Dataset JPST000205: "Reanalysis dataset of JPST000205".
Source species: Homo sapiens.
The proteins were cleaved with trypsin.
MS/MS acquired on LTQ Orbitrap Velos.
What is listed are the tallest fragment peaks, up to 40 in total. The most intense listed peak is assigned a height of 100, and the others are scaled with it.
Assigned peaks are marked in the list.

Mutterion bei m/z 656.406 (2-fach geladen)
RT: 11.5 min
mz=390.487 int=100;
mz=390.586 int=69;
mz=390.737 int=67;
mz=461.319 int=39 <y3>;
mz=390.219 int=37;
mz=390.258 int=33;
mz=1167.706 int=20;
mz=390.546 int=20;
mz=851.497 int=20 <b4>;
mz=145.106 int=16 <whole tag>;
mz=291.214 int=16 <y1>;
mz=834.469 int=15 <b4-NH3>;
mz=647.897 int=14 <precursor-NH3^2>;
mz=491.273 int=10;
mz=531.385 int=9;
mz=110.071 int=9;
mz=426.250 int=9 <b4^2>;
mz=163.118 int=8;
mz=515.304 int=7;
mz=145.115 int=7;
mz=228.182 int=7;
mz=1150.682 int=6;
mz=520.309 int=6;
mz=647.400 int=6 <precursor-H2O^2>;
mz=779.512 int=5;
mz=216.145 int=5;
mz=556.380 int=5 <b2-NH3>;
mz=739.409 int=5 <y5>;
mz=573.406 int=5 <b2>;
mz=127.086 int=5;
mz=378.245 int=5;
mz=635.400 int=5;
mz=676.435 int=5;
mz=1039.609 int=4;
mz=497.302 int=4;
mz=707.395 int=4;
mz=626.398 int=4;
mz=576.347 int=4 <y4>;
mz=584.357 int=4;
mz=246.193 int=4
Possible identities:
1) (itraq4)-K(itraq4)RYDGLK(itraq4) (confidence 0.99)
Mods: an iTRAQ 4-plex tag on the N-terminus, an iTRAQ 4-plex tag on K1 and an iTRAQ 4-plex tag on K7
Explained intensity: 25%
Cleavages seen: 4 of 6
Source protein: Translin (TSN, Q15631)
Location: 193-199
Measured neutral mass: 1310.797 Da
Residues the ladder does not order: K1-R2, G5-L6